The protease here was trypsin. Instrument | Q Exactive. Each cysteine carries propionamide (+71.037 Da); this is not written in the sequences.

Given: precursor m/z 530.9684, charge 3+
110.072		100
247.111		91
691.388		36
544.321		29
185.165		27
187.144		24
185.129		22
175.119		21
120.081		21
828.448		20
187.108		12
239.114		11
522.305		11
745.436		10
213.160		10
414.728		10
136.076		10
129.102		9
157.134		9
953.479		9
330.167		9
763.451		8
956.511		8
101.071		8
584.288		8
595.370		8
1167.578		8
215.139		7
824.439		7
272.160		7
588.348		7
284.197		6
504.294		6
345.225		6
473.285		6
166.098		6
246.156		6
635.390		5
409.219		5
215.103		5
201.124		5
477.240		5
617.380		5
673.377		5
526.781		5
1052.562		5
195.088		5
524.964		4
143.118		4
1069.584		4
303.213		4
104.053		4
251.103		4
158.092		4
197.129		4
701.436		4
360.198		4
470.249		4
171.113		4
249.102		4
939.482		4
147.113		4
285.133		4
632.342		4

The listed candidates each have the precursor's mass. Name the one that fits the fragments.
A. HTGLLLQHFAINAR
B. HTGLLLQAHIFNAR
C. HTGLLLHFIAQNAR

Final answer: A, HTGLLLQHFAINAR.

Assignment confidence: 0.99
Ions assigned: 175.119 is y1; 246.156 is y2; 360.198 is y3; 473.285 is y4; 544.321 is y5; 691.388 is y6; 828.448 is y7; 414.728 is y7++; 956.511 is y8; 1069.584 is y9; 239.114 is b2; 409.219 is b4; 522.305 is b5; 635.390 is b6; 763.451 is b7; 673.377 is b12++; 158.092 is y1-NH3; 939.482 is y8-NH3; 470.249 is y8-NH3++; 1052.562 is y9-NH3; 526.781 is y9-NH3++; 504.294 is b5-H2O; 617.380 is b6-H2O; 745.436 is b7-H2O; 524.964 is prec-H2O+++; 143.118 is internal GL-CO; 157.134 is internal AI-CO; 171.113 is internal GL; 185.129 is internal AI; 272.160 is internal TGL; 284.197 is internal GLL; 285.133 is internal HF; 101.071 is Q immonium; 110.072 is H immonium; 120.081 is F immonium